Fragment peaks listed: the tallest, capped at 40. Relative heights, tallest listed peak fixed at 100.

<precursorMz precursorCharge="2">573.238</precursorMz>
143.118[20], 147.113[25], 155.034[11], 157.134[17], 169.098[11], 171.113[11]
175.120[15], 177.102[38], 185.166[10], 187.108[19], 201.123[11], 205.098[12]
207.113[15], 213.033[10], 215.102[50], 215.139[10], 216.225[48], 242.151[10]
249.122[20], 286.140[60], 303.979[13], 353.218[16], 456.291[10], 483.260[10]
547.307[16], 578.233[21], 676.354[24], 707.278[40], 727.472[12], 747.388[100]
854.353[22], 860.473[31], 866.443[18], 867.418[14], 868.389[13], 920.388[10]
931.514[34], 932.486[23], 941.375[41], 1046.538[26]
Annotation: 175.120 -> y1, 177.102 -> a2, 205.098 -> b2, 578.233 -> y4, 707.278 -> y5, 854.353 -> y6, 941.375 -> y7
Hits: {"GFSFENC[Carbamidomethyl]ER": 0.99}
Modifications: carbamidomethylation on C7
Share of listed intensity explained: 21%
Cleavages seen: 5 of 8
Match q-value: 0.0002
Protein: Proteasome subunit beta type-10 (PSMB10, Q3T0T1)
Location: 11-19
Observed mass: 1144.461 Da
Order not fixed by the main ion series: G1-F2, N6-E8
Probable second peptide in the scan: VDAIAETDLAK (2+, m/z 573.31): 147.113 -> y1, 215.102 -> b2, 286.140 -> b3, 547.307 -> y5, 676.354 -> y6, 747.388 -> y7, 860.473 -> y8, 931.514 -> y9, 1046.538 -> y10

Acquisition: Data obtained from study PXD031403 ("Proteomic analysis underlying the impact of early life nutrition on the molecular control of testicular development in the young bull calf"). The sample originates from Bos taurus. Conditions of this sample: material: testes parenchyma. The protease here was trypsin. Instrument: Q Exactive, HCD.